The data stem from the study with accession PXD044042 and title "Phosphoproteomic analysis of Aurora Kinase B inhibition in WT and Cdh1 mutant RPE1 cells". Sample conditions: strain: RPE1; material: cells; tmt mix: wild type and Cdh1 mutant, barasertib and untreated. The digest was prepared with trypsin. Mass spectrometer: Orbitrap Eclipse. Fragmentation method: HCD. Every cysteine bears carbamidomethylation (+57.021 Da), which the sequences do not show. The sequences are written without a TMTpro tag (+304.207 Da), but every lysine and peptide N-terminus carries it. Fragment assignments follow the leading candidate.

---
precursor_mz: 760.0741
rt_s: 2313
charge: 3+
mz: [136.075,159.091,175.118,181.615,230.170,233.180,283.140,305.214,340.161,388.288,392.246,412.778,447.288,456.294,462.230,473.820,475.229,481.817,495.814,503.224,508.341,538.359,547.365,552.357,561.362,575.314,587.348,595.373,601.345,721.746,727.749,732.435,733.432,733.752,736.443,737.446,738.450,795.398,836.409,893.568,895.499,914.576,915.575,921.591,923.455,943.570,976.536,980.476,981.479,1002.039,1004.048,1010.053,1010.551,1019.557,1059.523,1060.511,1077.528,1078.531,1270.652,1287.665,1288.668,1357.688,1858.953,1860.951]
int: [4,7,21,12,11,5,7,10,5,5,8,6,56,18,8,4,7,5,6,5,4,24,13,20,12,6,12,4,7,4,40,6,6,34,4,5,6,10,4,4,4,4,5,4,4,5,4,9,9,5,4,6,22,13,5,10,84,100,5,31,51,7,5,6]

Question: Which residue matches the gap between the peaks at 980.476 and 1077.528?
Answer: Difference 97.052, in line with proline (P) (residue mass 97.053).

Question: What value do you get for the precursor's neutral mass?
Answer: 2277.200 Da, i.e. (m/z − 1.00728) × 3.

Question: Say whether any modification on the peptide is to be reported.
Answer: Yes. To report: phosphorylation on S3.

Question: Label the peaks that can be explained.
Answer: 175.118 = y1; 462.230 = y4; 575.314 = y5; 795.398 = y7; 923.455 = y8; 980.476 = y9; 1077.528 = y10; 1287.665 = y12; 392.246 = b1; 412.778 = b2++; 601.345 = b5++; 1059.523 = y10-H2O; 1060.511 = y10-NH3; 893.568 = b3-H3PO4; 447.288 = b3-H3PO4++; 495.814 = b4-H3PO4++; 552.357 = b5-H3PO4++; 283.140 = int PGQ; 340.161 = int PGQG; 503.224 = int PGQGY; 136.075 = Imm-Y; 305.214 = whole tag; 981.479 = y9 M+1; 1078.531 = y10 M+1

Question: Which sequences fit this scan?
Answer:
  SKS[+79.9663]PIPGQGYLGTER: 0.99

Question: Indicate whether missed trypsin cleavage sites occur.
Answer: 1 found, after K2.